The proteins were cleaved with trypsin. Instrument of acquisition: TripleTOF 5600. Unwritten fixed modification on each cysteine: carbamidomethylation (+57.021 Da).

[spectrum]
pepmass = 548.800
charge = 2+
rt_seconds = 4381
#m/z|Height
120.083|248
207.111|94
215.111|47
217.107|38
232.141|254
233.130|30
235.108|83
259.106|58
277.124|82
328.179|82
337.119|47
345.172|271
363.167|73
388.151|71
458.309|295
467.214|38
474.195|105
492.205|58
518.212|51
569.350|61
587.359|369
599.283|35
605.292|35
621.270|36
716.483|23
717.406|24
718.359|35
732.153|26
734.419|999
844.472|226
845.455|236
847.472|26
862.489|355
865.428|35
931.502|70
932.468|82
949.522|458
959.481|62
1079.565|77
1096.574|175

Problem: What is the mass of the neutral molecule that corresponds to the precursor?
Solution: (m/z − 1.00728) × 2 = 1095.585 Da.

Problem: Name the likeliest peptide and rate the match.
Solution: FSQFELIGR - very strong

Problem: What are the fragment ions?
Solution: 120.083 [imm(F)]; 207.111 [a2]; 215.111 [y2-NH3]; 232.141 [y2]; 235.108 [b2]; 363.167 [b3]; 458.309 [y4]; 569.350 [y5-H2O]; 587.359 [y5]; 621.270 [b5-H2O]; 717.406 [y6-NH3]; 734.419 [y6]; 844.472 [y7-H2O]; 845.455 [y7-NH3]; 862.489 [y7]; 931.502 [y8-H2O]; 949.522 [y8]

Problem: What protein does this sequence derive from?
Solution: non-specific serine/threonine protein kinase (Q9MAI7), residues 15 to 23 (other genes whose proteins hold it: 6).